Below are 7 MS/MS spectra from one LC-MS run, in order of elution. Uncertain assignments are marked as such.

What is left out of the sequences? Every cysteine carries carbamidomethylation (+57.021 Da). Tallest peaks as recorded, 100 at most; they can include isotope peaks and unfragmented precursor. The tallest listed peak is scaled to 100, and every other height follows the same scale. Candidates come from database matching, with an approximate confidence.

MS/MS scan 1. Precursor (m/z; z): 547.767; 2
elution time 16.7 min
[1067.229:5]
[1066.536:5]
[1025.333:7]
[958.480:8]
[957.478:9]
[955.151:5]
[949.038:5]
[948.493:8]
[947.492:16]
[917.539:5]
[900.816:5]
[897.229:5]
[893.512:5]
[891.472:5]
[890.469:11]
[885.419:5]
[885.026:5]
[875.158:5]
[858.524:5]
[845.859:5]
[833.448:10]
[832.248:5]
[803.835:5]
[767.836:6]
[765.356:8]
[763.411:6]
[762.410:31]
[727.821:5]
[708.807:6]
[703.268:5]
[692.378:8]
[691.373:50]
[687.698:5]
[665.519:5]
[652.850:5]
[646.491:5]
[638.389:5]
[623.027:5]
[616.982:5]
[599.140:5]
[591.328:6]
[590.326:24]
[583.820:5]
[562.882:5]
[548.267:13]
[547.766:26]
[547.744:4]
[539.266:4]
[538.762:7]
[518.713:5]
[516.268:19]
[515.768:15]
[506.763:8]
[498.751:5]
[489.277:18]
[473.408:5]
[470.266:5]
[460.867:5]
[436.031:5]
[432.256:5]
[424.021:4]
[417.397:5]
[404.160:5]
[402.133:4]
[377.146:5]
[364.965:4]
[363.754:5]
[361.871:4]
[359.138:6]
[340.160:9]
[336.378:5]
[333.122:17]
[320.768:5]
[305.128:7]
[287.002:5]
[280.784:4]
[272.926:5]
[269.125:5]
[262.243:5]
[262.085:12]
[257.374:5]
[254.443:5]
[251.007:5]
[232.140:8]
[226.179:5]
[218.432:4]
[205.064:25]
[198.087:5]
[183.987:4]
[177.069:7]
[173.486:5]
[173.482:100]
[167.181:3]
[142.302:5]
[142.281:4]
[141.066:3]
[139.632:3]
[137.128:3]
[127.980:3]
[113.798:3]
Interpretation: M[Oxidation]GGAATTGTVGR
Certainty: secure
Next best: none
What each peak is: 691.373 [y7] | 762.410 [y8] | 547.766 [precursor++] | 205.064 [b2] | 590.326 [y6] | 516.268 [precursor-CH4SO++ 13C] | 489.277 [y5] | 333.122 [b4] | 947.492 [y11] | 515.768 [precursor-CH4SO++] | 548.267 [precursor++ 13C] | 262.085 [b3] | 890.469 [y10] | 833.448 [y9] | 340.160 [b5-CH4SO] | 692.378 [y7 13C] | 948.493 [y11 13C] | 232.140 [y2] | 177.069 [a2] | 305.128 [a4] | 538.762 [precursor-H2O++] | 763.411 [y8 13C] | 591.328 [y6 13C] | 404.160 [b5] | 891.472 [y10 13C] | 269.125 [b4-CH4SO] | 198.087 [b3-CH4SO] | 432.256 [y4] | 539.266 [precursor-H2O++ 13C] | 141.066 [b2-CH4SO]

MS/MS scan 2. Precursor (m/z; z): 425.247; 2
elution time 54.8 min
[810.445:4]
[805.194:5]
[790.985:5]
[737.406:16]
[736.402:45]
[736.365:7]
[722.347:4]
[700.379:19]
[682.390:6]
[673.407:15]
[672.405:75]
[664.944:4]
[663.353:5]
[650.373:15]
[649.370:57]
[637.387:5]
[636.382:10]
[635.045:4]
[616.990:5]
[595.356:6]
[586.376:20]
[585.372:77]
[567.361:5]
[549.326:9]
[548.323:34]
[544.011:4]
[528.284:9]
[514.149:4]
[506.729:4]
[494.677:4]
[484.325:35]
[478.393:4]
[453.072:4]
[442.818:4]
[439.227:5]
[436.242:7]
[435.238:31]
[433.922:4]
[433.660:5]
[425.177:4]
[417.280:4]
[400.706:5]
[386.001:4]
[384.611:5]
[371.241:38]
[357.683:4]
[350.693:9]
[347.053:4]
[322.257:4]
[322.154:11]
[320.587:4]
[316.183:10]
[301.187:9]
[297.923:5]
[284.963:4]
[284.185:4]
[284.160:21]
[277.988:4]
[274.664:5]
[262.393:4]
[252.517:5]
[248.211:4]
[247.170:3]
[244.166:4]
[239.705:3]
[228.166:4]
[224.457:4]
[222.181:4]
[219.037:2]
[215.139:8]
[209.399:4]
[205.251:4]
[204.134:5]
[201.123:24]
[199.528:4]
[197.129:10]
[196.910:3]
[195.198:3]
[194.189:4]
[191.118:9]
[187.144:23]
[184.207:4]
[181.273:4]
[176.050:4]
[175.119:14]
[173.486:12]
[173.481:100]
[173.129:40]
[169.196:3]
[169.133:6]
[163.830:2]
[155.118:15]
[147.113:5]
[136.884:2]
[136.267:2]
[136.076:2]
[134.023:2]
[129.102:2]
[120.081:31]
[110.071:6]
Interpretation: LSTLLM[Oxidation]R
Certainty: secure
Next best: none
What each peak is: 585.372 [y5-CH4SO] | 672.405 [y6-CH4SO] | 649.370 [y5] | 736.402 [y6] | 173.129 [a2] | 371.241 [y3-CH4SO] | 484.325 [y4-CH4SO] | 548.323 [y4] | 435.238 [y3] | 201.123 [b2] | 284.160 [b3-H2O] | 586.376 [y5-CH4SO 13C] | 737.406 [y6 13C] | 673.407 [y6-CH4SO 13C] | 650.373 [y5 13C] | 175.119 [y1] | 322.154 [y2] | 316.183 [y5-H2O++] | 549.326 [y4 13C] | 436.242 [y3 13C] | 274.664 [y4++]

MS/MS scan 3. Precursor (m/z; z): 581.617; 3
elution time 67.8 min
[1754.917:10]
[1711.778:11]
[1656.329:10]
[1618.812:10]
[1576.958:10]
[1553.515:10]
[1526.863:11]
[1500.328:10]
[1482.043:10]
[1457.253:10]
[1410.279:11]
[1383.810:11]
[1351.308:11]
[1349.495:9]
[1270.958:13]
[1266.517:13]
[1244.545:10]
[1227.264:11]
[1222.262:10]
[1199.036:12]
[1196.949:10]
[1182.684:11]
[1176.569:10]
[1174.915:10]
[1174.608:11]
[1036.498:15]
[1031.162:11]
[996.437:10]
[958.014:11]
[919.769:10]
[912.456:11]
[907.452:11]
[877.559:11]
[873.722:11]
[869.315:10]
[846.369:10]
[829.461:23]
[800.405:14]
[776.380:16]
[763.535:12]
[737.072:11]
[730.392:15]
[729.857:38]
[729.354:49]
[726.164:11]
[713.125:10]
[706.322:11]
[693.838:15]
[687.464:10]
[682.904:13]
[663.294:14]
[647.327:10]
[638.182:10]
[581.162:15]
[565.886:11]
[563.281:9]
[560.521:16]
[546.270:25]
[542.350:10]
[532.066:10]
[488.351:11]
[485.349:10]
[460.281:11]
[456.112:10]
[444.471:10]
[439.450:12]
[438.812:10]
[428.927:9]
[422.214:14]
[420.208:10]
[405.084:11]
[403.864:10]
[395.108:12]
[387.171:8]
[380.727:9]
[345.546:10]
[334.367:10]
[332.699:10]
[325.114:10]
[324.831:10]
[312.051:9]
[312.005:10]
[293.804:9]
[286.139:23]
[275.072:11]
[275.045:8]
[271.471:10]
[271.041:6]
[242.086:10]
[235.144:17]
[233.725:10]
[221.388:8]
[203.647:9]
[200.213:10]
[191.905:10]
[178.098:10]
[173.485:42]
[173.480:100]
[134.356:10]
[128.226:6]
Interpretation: DGLAGGHVIM[Oxidation]LGADDASK
Certainty: probable
Next best: none
What each peak is: 729.354 [y15++] | 729.857 [y15++ 13C] | 286.139 [b3] | 776.380 [y8] | 693.838 [y14++] | 1036.498 [y10] | 663.294 [y7] | 420.208 [y4]

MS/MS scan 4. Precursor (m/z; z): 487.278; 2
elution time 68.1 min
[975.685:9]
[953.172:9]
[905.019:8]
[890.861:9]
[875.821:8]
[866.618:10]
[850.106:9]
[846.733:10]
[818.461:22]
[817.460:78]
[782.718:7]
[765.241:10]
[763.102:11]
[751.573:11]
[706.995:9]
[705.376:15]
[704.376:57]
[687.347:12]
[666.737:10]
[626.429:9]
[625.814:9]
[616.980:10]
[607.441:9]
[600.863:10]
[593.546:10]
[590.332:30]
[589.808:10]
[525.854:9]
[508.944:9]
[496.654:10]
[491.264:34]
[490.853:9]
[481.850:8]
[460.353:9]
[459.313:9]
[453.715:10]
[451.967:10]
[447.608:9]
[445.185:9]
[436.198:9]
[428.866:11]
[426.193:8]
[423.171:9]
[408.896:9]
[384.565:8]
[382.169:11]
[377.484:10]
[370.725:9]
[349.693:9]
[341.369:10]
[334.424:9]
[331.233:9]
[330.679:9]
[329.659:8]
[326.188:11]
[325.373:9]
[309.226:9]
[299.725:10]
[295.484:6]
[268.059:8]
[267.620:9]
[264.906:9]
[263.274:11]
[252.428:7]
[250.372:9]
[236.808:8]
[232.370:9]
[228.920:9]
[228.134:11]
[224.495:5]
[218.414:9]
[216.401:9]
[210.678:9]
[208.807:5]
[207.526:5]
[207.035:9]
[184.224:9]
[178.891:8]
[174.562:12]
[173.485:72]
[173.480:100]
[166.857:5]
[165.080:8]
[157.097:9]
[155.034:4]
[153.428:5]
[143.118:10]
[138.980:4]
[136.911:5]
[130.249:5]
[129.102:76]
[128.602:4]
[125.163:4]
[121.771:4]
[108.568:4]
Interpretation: GVLNVCAIK
Certainty: secure
Next best: none
What each peak is: 817.460 [y7] | 129.102 [a2] | 704.376 [y6] | 491.264 [y4] | 590.332 [y5] | 818.461 [y7 13C] | 705.376 [y6 13C] | 687.347 [y6-NH3] | 331.233 [y3] | 157.097 [b2] | 445.185 [int(NVCA)]

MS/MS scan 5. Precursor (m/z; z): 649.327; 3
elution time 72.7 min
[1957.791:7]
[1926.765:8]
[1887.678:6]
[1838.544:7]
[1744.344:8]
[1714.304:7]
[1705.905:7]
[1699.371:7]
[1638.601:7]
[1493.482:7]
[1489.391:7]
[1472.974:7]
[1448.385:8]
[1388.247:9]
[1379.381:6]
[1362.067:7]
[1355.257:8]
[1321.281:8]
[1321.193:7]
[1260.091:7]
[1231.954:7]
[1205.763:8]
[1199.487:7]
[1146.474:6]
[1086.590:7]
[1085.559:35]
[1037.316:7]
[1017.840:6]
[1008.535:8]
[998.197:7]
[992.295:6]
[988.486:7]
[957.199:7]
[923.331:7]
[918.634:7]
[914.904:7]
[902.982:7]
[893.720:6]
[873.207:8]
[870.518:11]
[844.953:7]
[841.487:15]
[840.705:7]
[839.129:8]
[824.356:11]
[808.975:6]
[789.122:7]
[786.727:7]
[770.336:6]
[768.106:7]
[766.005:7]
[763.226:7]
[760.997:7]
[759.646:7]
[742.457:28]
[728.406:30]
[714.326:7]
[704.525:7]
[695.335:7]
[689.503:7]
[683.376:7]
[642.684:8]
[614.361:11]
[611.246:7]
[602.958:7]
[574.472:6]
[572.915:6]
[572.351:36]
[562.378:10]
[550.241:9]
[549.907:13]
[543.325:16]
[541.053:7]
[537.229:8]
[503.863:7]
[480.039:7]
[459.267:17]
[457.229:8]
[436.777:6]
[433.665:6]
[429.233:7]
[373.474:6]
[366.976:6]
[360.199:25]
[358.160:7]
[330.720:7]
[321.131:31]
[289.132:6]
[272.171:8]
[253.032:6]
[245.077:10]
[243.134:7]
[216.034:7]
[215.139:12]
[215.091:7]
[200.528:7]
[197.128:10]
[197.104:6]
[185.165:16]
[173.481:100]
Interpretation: EIEGGNIM[Oxidation]ESQGILVANR
Certainty: probable
Next best: none
What each peak is: 572.351 [y5] | 742.457 [y7] | 360.199 [y3] | 459.267 [y4] | 215.139 [a2] | 870.518 [y8] | 243.134 [b2] | 695.335 [b7-H2O] | 1086.590 [y10]
Apparently also in the isolation window: LVDELNAGTIPR [z=2] - 272.171 [y2] | 457.229 [b4] | 543.325 [y5] | 614.361 [y6] | 728.406 [y7] | 841.487 [y8] | 1085.559 [y10]

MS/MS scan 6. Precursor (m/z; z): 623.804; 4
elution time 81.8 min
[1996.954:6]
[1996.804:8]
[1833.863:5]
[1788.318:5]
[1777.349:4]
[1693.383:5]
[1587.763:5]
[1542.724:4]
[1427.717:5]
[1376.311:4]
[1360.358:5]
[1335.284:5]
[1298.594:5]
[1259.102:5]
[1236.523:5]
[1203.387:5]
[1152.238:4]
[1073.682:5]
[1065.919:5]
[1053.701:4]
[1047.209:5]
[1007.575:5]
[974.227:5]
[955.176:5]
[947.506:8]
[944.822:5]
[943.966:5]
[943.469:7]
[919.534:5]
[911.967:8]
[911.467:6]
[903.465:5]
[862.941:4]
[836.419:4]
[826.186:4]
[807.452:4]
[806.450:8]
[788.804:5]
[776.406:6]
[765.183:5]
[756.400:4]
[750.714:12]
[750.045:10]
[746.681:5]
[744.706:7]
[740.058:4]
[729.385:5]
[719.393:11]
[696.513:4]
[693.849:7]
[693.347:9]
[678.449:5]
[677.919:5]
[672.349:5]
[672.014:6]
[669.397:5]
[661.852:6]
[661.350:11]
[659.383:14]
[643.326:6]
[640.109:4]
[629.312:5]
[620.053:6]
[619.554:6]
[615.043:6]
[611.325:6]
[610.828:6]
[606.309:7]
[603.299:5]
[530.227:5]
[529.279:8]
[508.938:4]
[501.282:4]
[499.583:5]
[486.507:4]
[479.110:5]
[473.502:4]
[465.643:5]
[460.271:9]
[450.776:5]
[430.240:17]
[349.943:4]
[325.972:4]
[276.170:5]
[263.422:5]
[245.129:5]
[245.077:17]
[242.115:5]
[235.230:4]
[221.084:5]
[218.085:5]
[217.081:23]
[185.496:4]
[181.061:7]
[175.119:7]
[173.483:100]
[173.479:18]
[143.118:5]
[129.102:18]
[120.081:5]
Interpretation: DESFKPFAGQTM[Oxidation]AM[Oxidation]IFTKPSAR
Certainty: probable
Next best: none
What each peak is: 217.081 [a2] | 430.240 [y4] | 245.077 [b2] | 659.383 [y6] | 661.350 [y12-CH4SO++] | 750.045 [y20+++] | 693.347 [y12++] | 460.271 [y8++] | 806.450 [y7] | 911.967 [y17-CH4SO++ 13C] | 693.849 [y12++ 13C] | 175.119 [y1] | 943.469 [y17++] | 672.014 [y18+++] | 911.467 [y17-CH4SO++] | 661.852 [y12-CH4SO++ 13C] | 629.312 [y17+++] | 218.085 [a2 13C] | 919.534 [y8] | 672.349 [y18+++ 13C] | 943.966 [y17++ 13C] | 120.081 [imm. F] | 807.452 [y7 13C]

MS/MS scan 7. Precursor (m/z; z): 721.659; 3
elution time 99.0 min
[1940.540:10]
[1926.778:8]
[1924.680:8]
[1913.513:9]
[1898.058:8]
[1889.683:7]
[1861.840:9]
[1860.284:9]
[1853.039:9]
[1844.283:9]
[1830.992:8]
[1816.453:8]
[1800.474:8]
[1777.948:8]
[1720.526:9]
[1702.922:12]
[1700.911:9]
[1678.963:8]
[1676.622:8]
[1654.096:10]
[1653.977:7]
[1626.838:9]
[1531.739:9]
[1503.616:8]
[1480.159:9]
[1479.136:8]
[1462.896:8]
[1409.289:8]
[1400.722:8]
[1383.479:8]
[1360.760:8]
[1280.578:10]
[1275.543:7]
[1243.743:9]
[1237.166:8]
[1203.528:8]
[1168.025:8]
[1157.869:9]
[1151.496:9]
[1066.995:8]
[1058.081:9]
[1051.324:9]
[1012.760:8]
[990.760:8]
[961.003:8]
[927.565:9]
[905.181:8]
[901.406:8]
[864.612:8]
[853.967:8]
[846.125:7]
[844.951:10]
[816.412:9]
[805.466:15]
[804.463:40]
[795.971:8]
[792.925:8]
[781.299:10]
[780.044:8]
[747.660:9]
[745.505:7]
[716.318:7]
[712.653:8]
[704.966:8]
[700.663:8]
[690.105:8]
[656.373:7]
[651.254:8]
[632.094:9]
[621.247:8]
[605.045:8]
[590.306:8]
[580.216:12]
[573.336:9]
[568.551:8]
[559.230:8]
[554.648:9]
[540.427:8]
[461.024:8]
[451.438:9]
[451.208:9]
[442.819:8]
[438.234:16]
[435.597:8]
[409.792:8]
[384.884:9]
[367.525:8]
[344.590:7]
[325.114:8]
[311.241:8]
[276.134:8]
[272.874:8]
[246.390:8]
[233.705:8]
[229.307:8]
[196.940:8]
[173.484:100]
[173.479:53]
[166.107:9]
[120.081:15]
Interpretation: CGTNFAFQGNM[Oxidation]DPGVLFGSK
Certainty: uncertain
Next best: none
What each peak is: 804.463 [y8] | 438.234 [y4] | 120.081 [imm. F] | 805.466 [y8 13C] | 580.216 [b5] | 781.299 [b7-NH3] | 651.254 [b6]

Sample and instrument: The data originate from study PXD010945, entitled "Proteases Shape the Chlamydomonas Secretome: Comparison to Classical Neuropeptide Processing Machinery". The sample originates from Chlamydomonas reinhardtii. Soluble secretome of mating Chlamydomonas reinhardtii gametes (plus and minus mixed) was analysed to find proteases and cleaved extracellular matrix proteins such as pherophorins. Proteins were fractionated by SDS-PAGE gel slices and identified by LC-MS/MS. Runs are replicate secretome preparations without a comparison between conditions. Recorded for this sample: material: soluble secretome of mating gametes; extract: SDS-PAGE gel slice, tryptic digest. Digest: trypsin. MS/MS on Orbitrap Fusion, fragmentation by HCD.